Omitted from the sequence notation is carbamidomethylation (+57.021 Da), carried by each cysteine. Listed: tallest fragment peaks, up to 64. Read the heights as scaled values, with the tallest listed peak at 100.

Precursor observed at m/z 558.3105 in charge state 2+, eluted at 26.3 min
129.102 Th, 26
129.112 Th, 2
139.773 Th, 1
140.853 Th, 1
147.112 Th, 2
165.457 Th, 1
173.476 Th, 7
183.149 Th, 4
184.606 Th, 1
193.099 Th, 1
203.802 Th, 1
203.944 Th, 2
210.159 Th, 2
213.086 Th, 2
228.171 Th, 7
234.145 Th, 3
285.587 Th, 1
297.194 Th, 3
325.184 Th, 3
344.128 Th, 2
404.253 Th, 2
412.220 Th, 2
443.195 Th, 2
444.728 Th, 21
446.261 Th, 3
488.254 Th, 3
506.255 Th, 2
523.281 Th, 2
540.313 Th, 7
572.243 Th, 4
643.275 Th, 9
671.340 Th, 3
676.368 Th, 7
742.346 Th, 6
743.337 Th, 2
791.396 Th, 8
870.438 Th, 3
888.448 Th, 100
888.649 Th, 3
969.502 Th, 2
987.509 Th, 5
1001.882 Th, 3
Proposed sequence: KVPDMVEAVK [99%]
Elemental formula: C49H86N12O15S | Monoisotopic mass: 1114.6056 Da | Share of listed intensity explained: 74% | Backbone bonds with an ion: 7 of 9 | Protein: alcohol dehydrogenase (SJAG_01414, B6K422) | Location: 226-235 | Taxon: Schizosaccharomyces japonicus | Order not fixed by the main ion series: M5-V6, E7-A8
Annotated peaks:
- y1-H2O, 129.102
- y1, 147.112
- b2-H2O, 210.159
- int PD, 213.086
- b2, 228.171
- int PDM, 344.128
- int VPDM, 443.195
- y8++, 444.728
- y4, 446.261
- int PDMVEA, 643.275
- y6, 676.368
- y7, 791.396
- b8, 870.438
- y8, 888.448
- b9, 969.502
- y9, 987.509

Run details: In terms of species, the sample is from Schizosaccharomyces japonicus. Cells lysed in RIPA buffer; biotinylated proteins captured on streptavidin beads, trypsin-digested, desalted on SOLAµ plates; label-free nanoLC-MS/MS (Easy-nLC 1200, 60-min C18 gradient) on Orbitrap Fusion; MaxQuant search. Sample details: material: vegetative cells; genotype: Pab2-TurboID fusion; treatment: bait: Pab2-TurboID proximity labeling; extract: streptavidin enrichment of biotinylated proteins. The digest was prepared with trypsin. The fragmentation method was HCD, and the measurements were made on Orbitrap Fusion.